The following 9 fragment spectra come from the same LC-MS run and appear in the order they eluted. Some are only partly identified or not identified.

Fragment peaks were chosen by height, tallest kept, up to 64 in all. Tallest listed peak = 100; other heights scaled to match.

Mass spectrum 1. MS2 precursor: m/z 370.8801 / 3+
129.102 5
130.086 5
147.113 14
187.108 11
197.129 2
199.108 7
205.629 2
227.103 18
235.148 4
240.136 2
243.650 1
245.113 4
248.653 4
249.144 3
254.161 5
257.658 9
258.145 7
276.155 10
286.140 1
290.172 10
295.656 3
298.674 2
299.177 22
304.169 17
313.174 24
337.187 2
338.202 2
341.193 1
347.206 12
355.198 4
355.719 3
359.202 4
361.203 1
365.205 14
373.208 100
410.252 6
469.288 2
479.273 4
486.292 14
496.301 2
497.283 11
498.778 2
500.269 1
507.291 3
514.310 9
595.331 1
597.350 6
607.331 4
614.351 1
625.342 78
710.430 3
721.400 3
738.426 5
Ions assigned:
| m/z | ion |
|---|---|
| 147.113 | y1 +K |
| 276.155 | y2 +E |
| 373.208 | y3 +P |
| 187.108 | y3^2 |
| 486.292 | y4 +I |
| 243.650 | y4^2 |
| 614.351 | y5 +Q |
| 507.291 | y9^2 |
| 254.161 | b2 +PR |
| 410.252 | b4 +VG |
| 205.629 | b4^2 |
| 497.283 | b5 +S |
| 249.144 | b5^2 |
| 625.342 | b6 +Q |
| 313.174 | b6^2 |
| 738.426 | b7 +I |
| 129.102 | y1-18 |
| 130.086 | y1-17 |
| 258.145 | y2-18 |
| 355.198 | y3-18 |
| 298.674 | y5-18^2 |
| 498.778 | y9-17^2 |
| 479.273 | b5-18 |
| 607.331 | b6-18 |
| 304.169 | b6-18^2 |
| 721.400 | b7-17 |
| 361.203 | b7-17^2 |
| 469.288 | a5 |
| 597.350 | a6 |
| 710.430 | a7 |
| 365.205 | prec-17^3 |
| 199.108 | PE-28 internal |
| 227.103 | PE internal |
Proposed sequence: PRVGSQIPEK [very strong]
Modified residues: none; Precursor error: -0.8 ppm

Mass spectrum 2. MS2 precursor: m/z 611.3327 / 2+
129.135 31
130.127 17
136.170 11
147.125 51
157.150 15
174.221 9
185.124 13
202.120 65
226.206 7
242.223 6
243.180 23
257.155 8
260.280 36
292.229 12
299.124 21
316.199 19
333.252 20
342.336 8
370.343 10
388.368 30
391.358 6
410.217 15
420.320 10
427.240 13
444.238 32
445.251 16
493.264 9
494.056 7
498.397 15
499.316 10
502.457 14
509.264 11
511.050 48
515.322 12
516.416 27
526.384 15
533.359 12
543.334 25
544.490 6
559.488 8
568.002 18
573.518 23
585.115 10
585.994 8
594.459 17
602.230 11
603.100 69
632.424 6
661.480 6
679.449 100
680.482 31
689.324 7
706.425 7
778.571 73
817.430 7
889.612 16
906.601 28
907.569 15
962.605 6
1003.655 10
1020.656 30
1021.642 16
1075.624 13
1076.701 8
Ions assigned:
| m/z | ion |
|---|---|
| 499.316 | y4-17 |
Proposed sequence: SNNQVYQKLK [weak]

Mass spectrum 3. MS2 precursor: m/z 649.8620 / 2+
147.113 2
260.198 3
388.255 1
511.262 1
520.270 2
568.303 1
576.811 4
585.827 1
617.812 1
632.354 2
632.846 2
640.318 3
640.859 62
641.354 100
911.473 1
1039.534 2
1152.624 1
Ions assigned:
| m/z | ion |
|---|---|
| 147.113 | y1 +K |
| 260.198 | y2 +L |
| 388.255 | y3 +Q |
| 911.473 | b7 |
| 1039.534 | b8 +Q |
| 520.270 | b8^2 |
| 1152.624 | b9 +L |
| 576.811 | b9^2 |
| 511.262 | b8-18^2 |
| 568.303 | b9-17^2 |
| 640.859 | prec-18^2 |
| 641.354 | prec-17^2 |
Proposed sequence: QQEQRQLQLK [strong]
Modified residues: none; Precursor error: -0.6 ppm

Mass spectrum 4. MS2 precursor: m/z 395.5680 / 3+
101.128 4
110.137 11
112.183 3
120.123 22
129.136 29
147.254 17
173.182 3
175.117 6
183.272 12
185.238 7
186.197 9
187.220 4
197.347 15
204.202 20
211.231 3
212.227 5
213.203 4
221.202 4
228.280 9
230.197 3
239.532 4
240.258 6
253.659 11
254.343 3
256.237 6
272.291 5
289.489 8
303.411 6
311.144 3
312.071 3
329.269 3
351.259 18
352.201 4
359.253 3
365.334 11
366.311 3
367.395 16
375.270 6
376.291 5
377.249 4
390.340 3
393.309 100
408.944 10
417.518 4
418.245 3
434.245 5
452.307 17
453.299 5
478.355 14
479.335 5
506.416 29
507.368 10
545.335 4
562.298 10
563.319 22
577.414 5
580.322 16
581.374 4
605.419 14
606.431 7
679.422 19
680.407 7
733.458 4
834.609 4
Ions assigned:
| m/z | ion |
|---|---|
| 253.659 | b4^2 |
| 733.458 | b6 +VQ |
| 434.245 | y4-18 |
| 562.298 | y5-18 |
Proposed sequence: RVHIVQTFGK [weak]

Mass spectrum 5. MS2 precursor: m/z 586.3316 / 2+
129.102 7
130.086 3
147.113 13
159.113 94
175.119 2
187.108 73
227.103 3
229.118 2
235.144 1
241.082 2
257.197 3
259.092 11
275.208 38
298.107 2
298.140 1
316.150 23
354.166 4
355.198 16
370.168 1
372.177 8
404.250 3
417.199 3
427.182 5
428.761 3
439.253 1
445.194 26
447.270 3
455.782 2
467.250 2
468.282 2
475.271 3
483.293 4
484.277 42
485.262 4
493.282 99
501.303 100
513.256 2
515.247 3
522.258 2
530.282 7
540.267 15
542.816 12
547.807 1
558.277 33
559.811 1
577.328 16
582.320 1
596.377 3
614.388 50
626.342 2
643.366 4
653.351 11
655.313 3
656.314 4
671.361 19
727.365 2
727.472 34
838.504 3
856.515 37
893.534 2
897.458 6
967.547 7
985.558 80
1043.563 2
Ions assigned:
| m/z | ion |
|---|---|
| 147.113 | y1 +K |
| 275.208 | y2 +K |
| 404.250 | y3 +E |
| 501.303 | y4 +P |
| 614.388 | y5 +L |
| 727.472 | y6 +L |
| 856.515 | y7 +E |
| 428.761 | y7^2 |
| 985.558 | y8 +E |
| 493.282 | y8^2 |
| 542.816 | y9^2 +V |
| 187.108 | b2 +SV |
| 316.150 | b3 +E |
| 445.194 | b4 +E |
| 558.277 | b5 +L |
| 671.361 | b6 +L |
| 897.458 | b8 +PE |
| 129.102 | y1-18 |
| 130.086 | y1-17 |
| 257.197 | y2-18 |
| 483.293 | y4-18 |
| 484.277 | y4-17 |
| 596.377 | y5-18 |
| 838.504 | y7-18 |
| 967.547 | y8-18 |
| 298.140 | b3-18 |
| 427.182 | b4-18 |
| 540.267 | b5-18 |
| 653.351 | b6-18 |
| 159.113 | a2 |
| 417.199 | a4 |
| 530.282 | a5 |
| 643.366 | a6 |
| 577.328 | prec-18^2 |
| 227.103 | PE internal |
| 229.118 | VE internal |
| 241.082 | EE-18 internal |
| 259.092 | EE internal |
| 354.166 | EEL-18 internal |
| 355.198 | PEK internal |
| 372.177 | EEL internal |
| 468.282 | LPEK internal |
| 485.262 | EELL internal |
Proposed sequence: SVEELLPEKK [very strong]
Modified residues: none; Precursor error: -0.8 ppm

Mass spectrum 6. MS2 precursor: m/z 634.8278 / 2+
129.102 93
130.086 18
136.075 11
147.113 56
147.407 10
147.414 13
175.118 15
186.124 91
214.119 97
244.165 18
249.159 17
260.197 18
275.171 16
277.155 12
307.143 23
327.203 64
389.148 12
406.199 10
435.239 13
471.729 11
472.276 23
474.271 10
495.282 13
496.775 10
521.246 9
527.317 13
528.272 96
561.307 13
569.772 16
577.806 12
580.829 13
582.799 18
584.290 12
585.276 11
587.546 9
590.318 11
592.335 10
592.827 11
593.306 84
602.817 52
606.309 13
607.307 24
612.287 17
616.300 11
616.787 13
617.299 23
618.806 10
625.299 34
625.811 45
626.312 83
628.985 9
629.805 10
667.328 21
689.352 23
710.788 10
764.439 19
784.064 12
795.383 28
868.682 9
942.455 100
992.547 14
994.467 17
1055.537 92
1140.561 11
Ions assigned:
| m/z | ion |
|---|---|
| 147.113 | y1 +K |
| 307.143 | y2 +C(cam) |
| 435.239 | y3 +K |
| 667.328 | y5 +TM |
| 795.383 | y6 +Q |
| 942.455 | y7 +F |
| 471.729 | y7^2 |
| 1055.537 | y8 +L |
| 528.272 | y8^2 |
| 577.806 | y9^2 +V |
| 214.119 | b2 +NV |
| 327.203 | b3 +L |
| 474.271 | b4 +F |
| 129.102 | y1-18 |
| 130.086 | y1-17 |
| 186.124 | a2 |
| 626.312 | prec-17^2 |
Proposed sequence: NVLFQTMKC(cam)K [very strong]
Modified residues: carbamidomethylation on C9; Precursor error: -0.5 ppm

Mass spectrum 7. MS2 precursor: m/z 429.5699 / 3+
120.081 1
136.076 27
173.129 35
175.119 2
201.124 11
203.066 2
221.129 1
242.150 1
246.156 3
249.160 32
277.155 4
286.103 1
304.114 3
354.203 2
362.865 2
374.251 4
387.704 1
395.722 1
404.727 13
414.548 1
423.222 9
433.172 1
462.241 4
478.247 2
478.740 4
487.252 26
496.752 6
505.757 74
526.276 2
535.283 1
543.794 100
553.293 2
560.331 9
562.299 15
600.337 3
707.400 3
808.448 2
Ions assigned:
| m/z | ion |
|---|---|
| 175.119 | y1 +R |
| 387.704 | y5^2 |
| 423.222 | y6^2 +A |
| 487.252 | y7^2 +Q |
| 543.794 | y8^2 +L |
| 362.865 | y8^3 |
| 600.337 | y9^2 +L |
| 201.124 | b2 +SL |
| 478.247 | y7-18^2 |
| 478.740 | y7-17^2 |
| 535.283 | y8-17^2 |
| 173.129 | a2 |
| 242.150 | LQ internal |
Proposed sequence: SLLQAWERQR [very strong]
Modified residues: none; Precursor error: -1.0 ppm

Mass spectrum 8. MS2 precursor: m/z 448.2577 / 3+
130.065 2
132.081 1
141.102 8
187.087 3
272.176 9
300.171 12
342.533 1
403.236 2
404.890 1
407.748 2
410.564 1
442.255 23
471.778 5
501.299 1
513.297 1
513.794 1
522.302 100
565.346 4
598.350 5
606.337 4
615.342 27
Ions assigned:
| m/z | ion |
|---|---|
| 407.748 | y6^2 |
| 471.778 | y7^2 +Q |
| 522.302 | y8^2 +T |
| 615.342 | y9^2 +W |
| 410.564 | y9^3 |
| 300.171 | b2 +LW |
| 513.297 | y8-18^2 |
| 513.794 | y8-17^2 |
| 606.337 | y9-18^2 |
| 272.176 | a2 |
| 442.255 | prec-18^3 |
Proposed sequence: LWTQLQELRR [strong]
Modified residues: none; Precursor error: -0.3 ppm

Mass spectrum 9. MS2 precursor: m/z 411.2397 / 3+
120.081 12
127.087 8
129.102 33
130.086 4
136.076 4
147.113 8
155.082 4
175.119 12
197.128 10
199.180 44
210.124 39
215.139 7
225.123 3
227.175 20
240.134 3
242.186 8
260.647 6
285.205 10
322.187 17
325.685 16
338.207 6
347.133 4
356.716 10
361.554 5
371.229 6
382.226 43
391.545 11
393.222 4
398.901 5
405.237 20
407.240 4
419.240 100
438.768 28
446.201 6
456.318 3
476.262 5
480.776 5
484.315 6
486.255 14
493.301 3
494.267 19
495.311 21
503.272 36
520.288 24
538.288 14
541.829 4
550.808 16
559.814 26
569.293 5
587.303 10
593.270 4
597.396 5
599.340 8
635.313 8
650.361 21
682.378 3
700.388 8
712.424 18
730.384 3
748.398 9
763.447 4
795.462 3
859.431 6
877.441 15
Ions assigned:
| m/z | ion |
|---|---|
| 175.119 | y1 +R |
| 322.187 | y2 +F |
| 419.240 | y3 +P |
| 210.124 | y3^2 |
| 520.288 | y4 +T |
| 260.647 | y4^2 |
| 635.313 | y5 +D |
| 748.398 | y6 +L |
| 877.441 | y7 +E |
| 503.272 | y8^2 +K |
| 559.814 | y9^2 +L |
| 227.175 | b2 +LL |
| 484.315 | b4 +KE |
| 597.396 | b5 +L |
| 712.424 | b6 +D |
| 356.716 | b6^2 |
| 407.240 | b7^2 +T |
| 730.384 | y6-18 |
| 859.431 | y7-18 |
| 494.267 | y8-18^2 |
| 550.808 | y9-18^2 |
| 795.462 | b7-18 |
| 199.180 | a2 |
| 456.318 | a4 |
| 405.237 | prec-18^3 |
| 242.186 | LK internal |
| 371.229 | LKE internal |
| 486.255 | KELD internal |
| 120.081 | Imm-F |
Proposed sequence: LLKELDTPFR [very strong]
Modified residues: none; Precursor error: +0.0 ppm

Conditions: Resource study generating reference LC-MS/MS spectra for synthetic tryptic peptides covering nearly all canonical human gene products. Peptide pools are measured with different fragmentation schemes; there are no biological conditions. Recorded for this sample: run type: standard. Ions fragmented via HCD. Origin: chemical peptide synthesis.